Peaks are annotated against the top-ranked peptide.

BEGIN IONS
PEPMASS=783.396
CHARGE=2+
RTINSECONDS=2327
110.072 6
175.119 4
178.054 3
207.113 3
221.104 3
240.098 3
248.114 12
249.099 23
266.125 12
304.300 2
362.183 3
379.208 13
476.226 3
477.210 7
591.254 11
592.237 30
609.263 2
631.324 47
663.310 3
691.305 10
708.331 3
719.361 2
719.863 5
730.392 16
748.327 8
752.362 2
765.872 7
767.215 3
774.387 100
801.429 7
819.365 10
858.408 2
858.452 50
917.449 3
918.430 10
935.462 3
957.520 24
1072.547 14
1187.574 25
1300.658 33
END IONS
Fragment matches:
110.072 imm. H
175.119 y1
248.114 b2-H2O
249.099 b2-NH3
266.125 b2
362.183 b3-NH3
379.208 b3
476.226 b4-H2O
477.210 b4-NH3
591.254 b5-H2O
592.237 b5-NH3
609.263 b5
631.324 y5
691.305 b6-NH3
708.331 b6
719.361 y13++
730.392 y6
748.327 b7-NH3
774.387 precursor-H2O++
801.429 y7
819.365 b8-NH3
858.452 y8
917.449 b9-H2O
918.430 b9-NH3
935.462 b9
957.520 y9
1072.547 y10
1187.574 y11
1300.658 y12
First choice: QHLDDVGAVPMVER [99%]
Modified residues: none; Molecular formula: C66H108N20O22S; Monoisotopic mass: 1564.7668 Da; Protein match: KAT8 regulatory NSL complex subunit 1 (KANSL1, Q7Z3B3); Stretches of unproven order: P10-E13

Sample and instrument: Sample organism: Homo sapiens. Sample details: strain: U2OS; material: cells; method: Q Exactive HF; fraction: F2. Enzyme: trypsin. Fragmentation technique: HCD.